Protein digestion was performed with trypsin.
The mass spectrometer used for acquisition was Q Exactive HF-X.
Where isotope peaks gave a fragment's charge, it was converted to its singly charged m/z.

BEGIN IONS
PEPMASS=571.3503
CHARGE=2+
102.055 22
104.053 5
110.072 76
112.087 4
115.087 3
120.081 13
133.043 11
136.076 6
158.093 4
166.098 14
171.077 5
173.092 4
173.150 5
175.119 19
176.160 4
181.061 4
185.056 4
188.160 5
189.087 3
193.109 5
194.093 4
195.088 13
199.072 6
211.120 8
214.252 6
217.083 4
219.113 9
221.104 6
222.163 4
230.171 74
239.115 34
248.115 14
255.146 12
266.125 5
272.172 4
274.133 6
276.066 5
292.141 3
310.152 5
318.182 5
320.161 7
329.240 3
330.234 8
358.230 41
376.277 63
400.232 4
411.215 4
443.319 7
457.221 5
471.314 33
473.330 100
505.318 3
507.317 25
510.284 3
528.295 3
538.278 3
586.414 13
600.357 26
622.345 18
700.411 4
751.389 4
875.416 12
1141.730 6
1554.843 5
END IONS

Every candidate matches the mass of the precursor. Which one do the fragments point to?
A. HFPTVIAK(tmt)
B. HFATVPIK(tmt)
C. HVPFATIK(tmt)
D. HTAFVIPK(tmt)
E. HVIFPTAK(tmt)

D, peptide HTAFVIPK(tmt). Totals of matched b and y ions: 2 for A, 3 for B, 1 for C, 6 for D and 1 for E.

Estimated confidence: 0.99
Matched peaks: y1 at 376.277 | y2 at 473.330 | y3 at 586.414 | b2 at 239.115 | b3 at 310.152 | b4 at 457.221 | b2-H2O at 221.104 | b3-H2O at 292.141 | b5-H2O at 538.278 | a2 at 211.120 | internal AFV at 318.182 | internal TAF at 320.161 | imm H at 110.072 | imm F at 120.081 | whole tag at 230.171